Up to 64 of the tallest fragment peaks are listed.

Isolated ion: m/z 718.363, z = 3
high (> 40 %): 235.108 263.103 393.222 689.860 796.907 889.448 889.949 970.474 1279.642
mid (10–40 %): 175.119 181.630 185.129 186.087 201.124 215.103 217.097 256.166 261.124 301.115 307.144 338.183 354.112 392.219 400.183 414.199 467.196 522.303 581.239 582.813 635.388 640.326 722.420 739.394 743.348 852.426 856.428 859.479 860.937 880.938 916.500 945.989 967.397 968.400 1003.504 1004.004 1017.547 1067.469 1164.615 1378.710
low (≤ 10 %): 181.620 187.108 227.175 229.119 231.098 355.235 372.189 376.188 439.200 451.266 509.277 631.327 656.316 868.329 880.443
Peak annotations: {"175.119": "y1", "338.183": "y2", "451.266": "y3", "522.303": "y4", "635.388": "y5", "722.420": "y6", "859.479": "y7", "916.500": "y8", "1017.547": "y9", "509.277": "y9 2+", "1164.615": "y10", "582.813": "y10 2+", "1279.642": "y11", "640.326": "y11 2+", "1378.710": "y12", "689.860": "y12 2+", "739.394": "y13 2+", "796.907": "y14 2+", "860.937": "y15 2+", "889.448": "y16 2+", "945.989": "y17 2+", "1003.504": "y18 2+", "263.103": "b2", "376.188": "b3", "852.426": "y15-NH3 2+", "880.443": "y16-H2O 2+", "880.938": "y16-NH3 2+", "856.428": "b8-H2O", "235.108": "a2", "185.129": "int. LA", "186.087": "int. GQ", "187.108": "int. DV-CO", "201.124": "int. SL", "215.103": "int. DV", "229.119": "int. DL", "301.115": "int. GQD", "400.183": "int. GQDV", "414.199": "int. DLGQ", "889.949": "y16 2+ isotope", "1004.004": "y18 2+ isotope"}
Proposed sequence: FDLGQDVVDFTGHSLALYR (99%)
Modified residues: none
Formula: C98H145N25O30
Theoretical neutral mass: 2152.0589 Da
Backbone bonds with an ion: 18 of 18
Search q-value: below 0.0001

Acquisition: The biological material was derived from Cricetulus griseus. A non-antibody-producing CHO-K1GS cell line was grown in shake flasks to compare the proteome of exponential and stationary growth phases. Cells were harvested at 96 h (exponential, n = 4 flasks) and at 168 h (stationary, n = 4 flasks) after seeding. Experimental condition: strain: CHO-K1GS (non-antibody producing); material: cell pellet; medium: CD FortiCHO with 4 mM L-glutamine; treatment: cycloheximide before harvest; dose: 100 µg/ml for 5 min; time: 96 h (exponential phase). Peptides were produced with trypsin as the protease. Run on Orbitrap Eclipse, fragmented with HCD.